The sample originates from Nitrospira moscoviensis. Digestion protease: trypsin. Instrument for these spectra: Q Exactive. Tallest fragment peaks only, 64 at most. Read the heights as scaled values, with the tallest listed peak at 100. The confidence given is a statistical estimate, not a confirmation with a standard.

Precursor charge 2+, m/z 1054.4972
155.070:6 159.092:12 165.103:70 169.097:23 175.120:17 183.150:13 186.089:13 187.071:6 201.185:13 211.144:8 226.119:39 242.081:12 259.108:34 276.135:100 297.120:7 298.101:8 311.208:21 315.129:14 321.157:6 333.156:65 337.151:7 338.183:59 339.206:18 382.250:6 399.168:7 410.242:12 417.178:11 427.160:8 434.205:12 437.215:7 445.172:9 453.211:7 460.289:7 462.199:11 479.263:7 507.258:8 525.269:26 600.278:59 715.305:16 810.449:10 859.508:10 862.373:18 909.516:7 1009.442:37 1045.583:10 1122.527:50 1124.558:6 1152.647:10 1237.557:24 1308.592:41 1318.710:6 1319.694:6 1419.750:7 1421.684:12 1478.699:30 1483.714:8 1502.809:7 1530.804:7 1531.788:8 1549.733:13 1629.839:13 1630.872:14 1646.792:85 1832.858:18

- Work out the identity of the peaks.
  338.18 -> y2, 453.21 -> y3, 600.28 -> y4, 715.31 -> y5, 862.37 -> y6, 1009.44 -> y7, 1122.53 -> y8, 1237.56 -> y9, 1308.59 -> y10, 1421.68 -> y11, 1478.70 -> y12, 1549.73 -> y13, 1646.79 -> y14, 1832.86 -> y16, 276.14 -> b2, 333.16 -> b3, 462.20 -> b4, 321.16 -> y2-NH3, 259.11 -> b2-NH3, 445.17 -> b4-NH3, 434.21 -> a4, 169.10 -> int. PA, 186.09 -> int. QG, 187.07 -> int. GE, 226.12 -> int. PAG, 297.12 -> int. QGE-H2O, 315.13 -> int. QGE, 410.24 -> int. PAGLA, 525.27 -> int. PAGLAD

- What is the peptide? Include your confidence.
  FQGEPAGLADIFFDFDRY
P(correct): 99%

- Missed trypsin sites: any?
  1, C-terminal to R17.

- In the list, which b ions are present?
  b2, b3 and b4.

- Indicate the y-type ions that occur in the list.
  y2, y3, y4, y5, y6, y7, y8, y9, y10, y11, y12, y13, y14 and y16.